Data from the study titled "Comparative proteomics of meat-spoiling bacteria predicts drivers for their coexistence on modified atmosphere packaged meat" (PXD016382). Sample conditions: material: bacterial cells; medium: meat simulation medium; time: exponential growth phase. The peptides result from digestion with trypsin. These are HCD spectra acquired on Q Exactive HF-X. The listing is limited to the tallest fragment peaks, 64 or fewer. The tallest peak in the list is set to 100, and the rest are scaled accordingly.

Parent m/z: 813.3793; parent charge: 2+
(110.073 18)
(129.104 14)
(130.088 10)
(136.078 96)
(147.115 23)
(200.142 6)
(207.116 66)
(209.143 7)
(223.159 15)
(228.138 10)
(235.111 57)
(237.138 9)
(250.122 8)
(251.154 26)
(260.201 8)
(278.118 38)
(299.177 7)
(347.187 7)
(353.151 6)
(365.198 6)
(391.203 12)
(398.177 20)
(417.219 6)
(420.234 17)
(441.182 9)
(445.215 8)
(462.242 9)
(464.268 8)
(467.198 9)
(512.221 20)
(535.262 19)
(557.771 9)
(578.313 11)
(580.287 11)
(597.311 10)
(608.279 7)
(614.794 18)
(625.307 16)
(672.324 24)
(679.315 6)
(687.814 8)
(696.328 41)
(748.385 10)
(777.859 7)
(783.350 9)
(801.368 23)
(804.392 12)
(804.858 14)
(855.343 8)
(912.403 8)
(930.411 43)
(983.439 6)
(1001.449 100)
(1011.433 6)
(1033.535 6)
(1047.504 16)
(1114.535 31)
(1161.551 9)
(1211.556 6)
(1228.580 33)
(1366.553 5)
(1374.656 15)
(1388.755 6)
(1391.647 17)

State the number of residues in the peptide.
Residue count: 13.

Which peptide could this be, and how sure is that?
AYYNLAEEHDC[Carbamidomethyl]IK
How sure: very strong

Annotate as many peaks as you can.
110.073	Imm-H
129.104	y1-H2O
130.088	y1-NH3
136.078	Imm-Y
147.115	y1
200.142	internal NL-CO
207.116	a2
228.138	internal NL
235.111	b2
250.122	internal YN-CO
260.201	y2
278.118	internal YN
299.177	internal NLA
391.203	internal YNL
398.177	b3
420.234	y3
441.182	internal YYN
462.242	internal YNLA
467.198	internal AEEH
512.221	b4
535.262	y4
557.771	y9^2
597.311	a5
608.279	b5-NH3
614.794	y10^2
625.307	b5
672.324	y5
679.315	b6-NH3
687.814	y11-NH3^2
696.328	y11^2
777.859	y12^2
783.350	y6-H2O
801.368	y6
804.858	p-NH3^2
912.403	y7-H2O
930.411	y7
983.439	y8-H2O
1001.449	y8
1114.535	y9
1211.556	y10-NH3
1228.580	y10
1366.553	b11
1391.647	y11
Probable co-eluting peptide: HLNVNPSNSSWVNR [z=2] - b2 251.154, b3 365.198, b4 464.268, b5 578.313, y6 748.385